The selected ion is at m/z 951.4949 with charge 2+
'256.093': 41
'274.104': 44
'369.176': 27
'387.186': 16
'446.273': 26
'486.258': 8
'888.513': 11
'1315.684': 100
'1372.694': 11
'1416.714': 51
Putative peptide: DGTLVTPQSDSILEGITR
Reliability: 75%
Next best: DGTIVTPQSDSILEGITR (10%)
Fragment ions (top candidate): y12 1315.684; y13 1416.714; b3 274.104; b3-H2O 256.093; b4-H2O 369.176; y4 446.273; b4 387.186; y8 888.513; b5 486.258

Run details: The material is from Microbacterium sp. LEw-1055. The sample: strain: Viu22. The peptides result from digestion with trypsin. The experiment used Q Exactive HF as its mass spectrometer.